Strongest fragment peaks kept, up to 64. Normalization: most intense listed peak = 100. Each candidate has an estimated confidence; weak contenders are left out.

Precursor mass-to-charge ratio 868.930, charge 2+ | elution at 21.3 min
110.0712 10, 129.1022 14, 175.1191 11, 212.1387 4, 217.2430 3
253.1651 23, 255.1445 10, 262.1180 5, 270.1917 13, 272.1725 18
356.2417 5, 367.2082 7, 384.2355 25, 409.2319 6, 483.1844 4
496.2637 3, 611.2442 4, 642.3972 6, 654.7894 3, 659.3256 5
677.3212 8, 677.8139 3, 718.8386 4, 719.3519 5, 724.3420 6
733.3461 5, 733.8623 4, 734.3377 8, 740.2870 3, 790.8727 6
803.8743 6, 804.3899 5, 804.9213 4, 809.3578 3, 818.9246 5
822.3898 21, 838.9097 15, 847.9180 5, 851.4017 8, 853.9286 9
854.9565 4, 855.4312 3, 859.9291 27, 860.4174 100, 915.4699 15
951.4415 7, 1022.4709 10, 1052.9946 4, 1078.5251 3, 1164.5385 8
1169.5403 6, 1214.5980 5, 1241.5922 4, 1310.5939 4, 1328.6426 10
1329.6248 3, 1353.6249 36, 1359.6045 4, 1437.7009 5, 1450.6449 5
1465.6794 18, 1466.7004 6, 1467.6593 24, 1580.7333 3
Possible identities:
1. LRNPSFAEYYSHPR	secure
PTMs: none | Chemical formula: C79H113N23O22 | Share of listed intensity explained: 72% | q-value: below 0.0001 | Source protein: Catalase (Amuc_2070, B2UPA8) | Location: 492-505 | Precursor neutral mass: 1735.845 Da | Residues the ladder does not order: L1-R2, P4-S5
Annotated peaks: 110.0712 Imm-H; 175.1191 y1; 253.1651 b2-NH3; 255.1445 y2-NH3; 270.1917 b2; 272.1725 y2; 356.2417 a3; 367.2082 b3-NH3; 384.2355 b3; 409.2319 y3; 496.2637 y4; 659.3256 y5; 677.3212 y11²⁺; 724.3420 b12-H2O²⁺; 733.3461 b12²⁺; 734.3377 y12²⁺; 803.8743 y13-NH3²⁺; 822.3898 y6; 859.9291 precursor-H2O²⁺; 860.4174 precursor-NH3²⁺; 915.4699 b8; 951.4415 y7; 1022.4709 y8; 1078.5251 b9; 1169.5403 y9; 1241.5922 b10; 1353.6249 y11; 1437.7009 a12; 1450.6449 y12-NH3; 1465.6794 b12; 1467.6593 y12

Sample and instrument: Derived from Akkermansia muciniphila ATCC BAA-835. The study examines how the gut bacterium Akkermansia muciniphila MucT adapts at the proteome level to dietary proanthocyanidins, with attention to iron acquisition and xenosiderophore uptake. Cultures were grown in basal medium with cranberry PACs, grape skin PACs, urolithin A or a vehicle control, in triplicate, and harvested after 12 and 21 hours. Sample details: strain: MucT (ATCC BAA-835); material: cells; medium: basal medium; treatment: vehicle control; time: 12 h. The sample was digested using trypsin. Mass spectrometer: Orbitrap Exploris 480. Fragmentation method: HCD.